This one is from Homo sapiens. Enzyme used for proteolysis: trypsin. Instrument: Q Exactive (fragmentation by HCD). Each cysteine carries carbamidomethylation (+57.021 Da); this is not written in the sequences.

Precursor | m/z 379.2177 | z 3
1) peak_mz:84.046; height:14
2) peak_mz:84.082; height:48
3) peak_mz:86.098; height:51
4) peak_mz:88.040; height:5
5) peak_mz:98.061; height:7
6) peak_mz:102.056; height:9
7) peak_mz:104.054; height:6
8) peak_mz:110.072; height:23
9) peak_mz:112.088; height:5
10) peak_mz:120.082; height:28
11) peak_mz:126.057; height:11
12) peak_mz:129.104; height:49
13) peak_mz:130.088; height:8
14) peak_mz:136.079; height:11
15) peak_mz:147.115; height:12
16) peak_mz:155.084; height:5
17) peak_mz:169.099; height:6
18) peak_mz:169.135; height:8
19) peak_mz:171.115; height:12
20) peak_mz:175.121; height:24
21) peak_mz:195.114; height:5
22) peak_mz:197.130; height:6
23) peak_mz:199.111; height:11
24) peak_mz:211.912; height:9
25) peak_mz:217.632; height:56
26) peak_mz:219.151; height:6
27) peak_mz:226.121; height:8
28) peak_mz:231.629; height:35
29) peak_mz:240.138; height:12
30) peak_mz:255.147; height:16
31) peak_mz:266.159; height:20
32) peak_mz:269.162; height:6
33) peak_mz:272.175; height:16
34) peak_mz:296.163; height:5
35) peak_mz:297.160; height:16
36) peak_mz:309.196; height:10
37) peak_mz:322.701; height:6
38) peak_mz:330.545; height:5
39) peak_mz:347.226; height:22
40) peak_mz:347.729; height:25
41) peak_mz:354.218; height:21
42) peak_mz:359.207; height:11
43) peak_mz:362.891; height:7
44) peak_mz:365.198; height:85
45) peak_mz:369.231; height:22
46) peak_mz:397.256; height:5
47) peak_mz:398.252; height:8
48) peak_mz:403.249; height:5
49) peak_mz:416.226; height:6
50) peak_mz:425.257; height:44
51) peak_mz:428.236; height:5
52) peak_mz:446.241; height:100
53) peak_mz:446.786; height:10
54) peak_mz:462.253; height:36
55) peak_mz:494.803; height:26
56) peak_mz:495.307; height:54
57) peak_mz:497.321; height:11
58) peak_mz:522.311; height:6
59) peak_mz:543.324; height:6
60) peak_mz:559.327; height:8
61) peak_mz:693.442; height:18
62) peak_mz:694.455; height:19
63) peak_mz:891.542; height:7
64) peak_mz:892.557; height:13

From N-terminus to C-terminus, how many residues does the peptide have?
The peptide has 10 residues.

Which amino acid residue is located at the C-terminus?
Arginine, i.e. R.

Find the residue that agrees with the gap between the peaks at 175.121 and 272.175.
Observed 97.054, residue mass 97.053, matched to proline (P).

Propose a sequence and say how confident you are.
1. EPRPPISSPR (firm)

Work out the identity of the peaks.
446.24 (y4), 365.20 (b3-H2O), 86.10 (imm L/I), 462.25 (b4-H2O), 231.63 (b4-H2O 2+), 175.12 (y1), 255.15 (y2-NH3), 272.18 (y2), 84.05 (imm E-H2O), 359.21 (y3), 199.11 (a2), 102.06 (a1), 559.33 (y5), 112.09 (imm R-NH3)